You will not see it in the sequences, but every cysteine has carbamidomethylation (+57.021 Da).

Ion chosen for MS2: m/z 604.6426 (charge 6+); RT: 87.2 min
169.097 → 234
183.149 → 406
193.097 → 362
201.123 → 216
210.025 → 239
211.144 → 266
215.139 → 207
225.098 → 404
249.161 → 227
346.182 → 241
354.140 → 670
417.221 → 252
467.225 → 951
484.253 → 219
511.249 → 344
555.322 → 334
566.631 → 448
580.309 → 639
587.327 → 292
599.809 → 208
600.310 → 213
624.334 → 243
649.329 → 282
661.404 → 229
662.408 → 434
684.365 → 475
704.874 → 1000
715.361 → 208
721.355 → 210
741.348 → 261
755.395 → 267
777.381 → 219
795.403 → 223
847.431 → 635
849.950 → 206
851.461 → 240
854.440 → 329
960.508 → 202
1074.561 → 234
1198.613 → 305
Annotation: 484.25 y4; 741.35 y6 +QE; 854.44 y7 +I; 1198.61 y10 +TDK; 599.81 y10++; 704.87 y12++ +PL; 755.40 y13++ +T; 225.10 b2 +SH; 354.14 b3 +E; 467.23 b4 +L; 580.31 b5 +I; 795.40 b7 +SQ; 649.33 b6-H2O; 777.38 b7-H2O; 183.15 internal PL-CO; 201.12 internal IS; 211.14 internal PL; 215.14 internal IT; 600.31 y10++ M+1
Call: SHELISQAQGYLEEGKTEITPLTDKIQEHAEK
Probability: 90%
PTMs: none
Monoisotopic mass: 3621.8162 Da
Error: -1.2 ppm
Cleavages seen: 11 of 31
From protein: Type-4 ice-structuring protein LS-12 (AFP4, B9EPP5)
Residues: 47-78
Protein's organism: Salmo salar

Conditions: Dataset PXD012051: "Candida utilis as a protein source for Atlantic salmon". Organism of origin: Salmo salar. Sample conditions: material: blood plasma. Protease: trypsin. The instrument was Q Exactive.